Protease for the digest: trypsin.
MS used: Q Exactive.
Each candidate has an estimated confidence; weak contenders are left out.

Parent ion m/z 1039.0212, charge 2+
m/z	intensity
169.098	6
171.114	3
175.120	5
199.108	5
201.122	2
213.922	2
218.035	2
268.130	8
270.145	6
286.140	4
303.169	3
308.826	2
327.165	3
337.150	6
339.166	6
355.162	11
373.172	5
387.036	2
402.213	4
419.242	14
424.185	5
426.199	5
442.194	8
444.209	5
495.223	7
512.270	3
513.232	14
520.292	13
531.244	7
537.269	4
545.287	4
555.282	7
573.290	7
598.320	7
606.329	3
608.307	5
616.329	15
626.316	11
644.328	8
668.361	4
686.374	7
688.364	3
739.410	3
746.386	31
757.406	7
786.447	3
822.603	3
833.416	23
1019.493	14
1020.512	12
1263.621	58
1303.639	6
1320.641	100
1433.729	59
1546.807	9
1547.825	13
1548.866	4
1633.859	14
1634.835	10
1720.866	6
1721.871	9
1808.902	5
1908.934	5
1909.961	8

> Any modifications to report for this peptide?
No, none.

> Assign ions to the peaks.
175.12 y1+, 419.24 y3+, 520.29 y4+, 746.39 y6+, 833.42 y7+, 1019.49 y8+, 1263.62 y10+, 1320.64 y11+, 1433.73 y12+, 1546.81 y13+, 1633.86 y14+, 1720.87 y15+, 1908.93 y17+, 169.10 b2+, 270.15 b3+, 444.21 b5+, 531.24 b6+, 644.33 b7+, 757.41 b8+, 402.21 y3-NH3+, 339.17 b4-H2O+, 426.20 b5-H2O+, 513.23 b6-H2O+, 626.32 b7-H2O+, 739.41 b8-H2O+, 616.33 a7+, 171.11 LG internal, 199.11 PT internal, 268.13 PTS-H2O internal, 286.14 PTS internal, 373.17 PTSS internal, 573.29 PTSSSI internal, 1721.87 y15+ M+1

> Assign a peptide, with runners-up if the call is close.
APTSSSILGPFWSPETPFR (99%)

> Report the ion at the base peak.
Peak at m/z 1320.641, assigned y11+: the last 11 residues (GPFWSPETPFR), charge 1+.